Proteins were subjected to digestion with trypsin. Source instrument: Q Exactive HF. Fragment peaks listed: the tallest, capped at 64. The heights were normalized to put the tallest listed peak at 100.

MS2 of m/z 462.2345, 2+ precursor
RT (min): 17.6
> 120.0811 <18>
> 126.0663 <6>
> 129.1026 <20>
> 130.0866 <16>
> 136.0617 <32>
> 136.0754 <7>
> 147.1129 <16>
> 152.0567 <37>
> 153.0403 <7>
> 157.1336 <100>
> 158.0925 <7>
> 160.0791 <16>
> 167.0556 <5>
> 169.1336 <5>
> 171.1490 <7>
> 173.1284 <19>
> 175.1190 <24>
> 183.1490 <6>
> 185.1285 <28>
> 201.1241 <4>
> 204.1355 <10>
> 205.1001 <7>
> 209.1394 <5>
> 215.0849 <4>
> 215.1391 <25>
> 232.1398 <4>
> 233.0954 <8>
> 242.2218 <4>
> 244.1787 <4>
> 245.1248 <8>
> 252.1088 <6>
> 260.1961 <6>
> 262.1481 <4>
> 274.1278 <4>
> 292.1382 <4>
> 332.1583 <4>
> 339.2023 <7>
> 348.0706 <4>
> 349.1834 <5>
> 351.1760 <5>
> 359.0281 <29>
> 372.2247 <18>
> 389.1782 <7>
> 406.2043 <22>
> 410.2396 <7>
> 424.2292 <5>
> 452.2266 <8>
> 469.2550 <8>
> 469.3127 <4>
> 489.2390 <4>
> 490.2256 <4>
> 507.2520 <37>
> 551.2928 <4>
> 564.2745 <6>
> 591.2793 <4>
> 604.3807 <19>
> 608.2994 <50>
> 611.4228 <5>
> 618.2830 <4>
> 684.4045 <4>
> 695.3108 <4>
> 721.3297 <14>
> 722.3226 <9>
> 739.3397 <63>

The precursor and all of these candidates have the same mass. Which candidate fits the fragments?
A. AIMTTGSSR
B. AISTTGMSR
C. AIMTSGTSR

It's A: AIMTTGSSR. Matched b and y ion counts: 8 for A, 4 for B and 6 for C.

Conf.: 99%
Assignments:
ion	m/z
a2	157.1336
y1-NH3	158.0925
y1	175.1190
b2	185.1285
int. MT-CO	205.1001
int. MT-H2O	215.0849
int. MT	233.0954
y2-NH3	245.1248
y2	262.1481
y3-NH3	332.1583
y3	349.1834
y4-NH3	389.1782
y4	406.2043
y5-H2O	489.2390
y5-NH3	490.2256
y5	507.2520
y6	608.2994
y7-H2O	721.3297
y7	739.3397